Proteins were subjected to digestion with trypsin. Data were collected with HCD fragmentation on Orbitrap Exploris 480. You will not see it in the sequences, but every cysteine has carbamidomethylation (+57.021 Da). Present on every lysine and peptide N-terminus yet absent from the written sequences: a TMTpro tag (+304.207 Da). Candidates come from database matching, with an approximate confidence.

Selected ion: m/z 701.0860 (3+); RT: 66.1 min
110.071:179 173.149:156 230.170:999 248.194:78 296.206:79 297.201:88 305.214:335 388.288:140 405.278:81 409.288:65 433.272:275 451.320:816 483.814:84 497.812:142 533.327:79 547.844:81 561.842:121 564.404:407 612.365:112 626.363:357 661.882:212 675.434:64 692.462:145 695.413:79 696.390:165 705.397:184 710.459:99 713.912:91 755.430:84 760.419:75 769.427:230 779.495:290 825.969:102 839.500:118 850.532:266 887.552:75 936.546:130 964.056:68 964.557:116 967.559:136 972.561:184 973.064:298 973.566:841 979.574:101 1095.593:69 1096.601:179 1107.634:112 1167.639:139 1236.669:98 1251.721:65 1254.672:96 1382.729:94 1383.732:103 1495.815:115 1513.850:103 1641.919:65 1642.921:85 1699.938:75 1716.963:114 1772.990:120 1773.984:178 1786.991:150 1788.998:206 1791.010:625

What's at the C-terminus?
It is lysine (K).

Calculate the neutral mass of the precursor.
2100.236 Da. Working: subtract the proton mass 1.00728 from the m/z, then multiply by 3.

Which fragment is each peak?
305.214 [tag ion], 405.278 [a1], 433.272 [b1], 451.320 [y1], 497.812 [b3^2], 561.842 [b4^2], 564.404 [y2], 626.363 [b5^2], 661.882 [b6^2], 675.434 [y3-NH3], 692.462 [y3], 695.413 [p-NH3^3], 696.390 [b7-H2O^2], 705.397 [b7^2], 760.419 [b8-H2O^2], 769.427 [b8^2], 779.495 [y4], 825.969 [b9^2], 850.532 [y5], 979.574 [y6], 1107.634 [y7], 1236.669 [y8], 1251.721 [b5]

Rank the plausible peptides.
QKEQEASQLK, 99%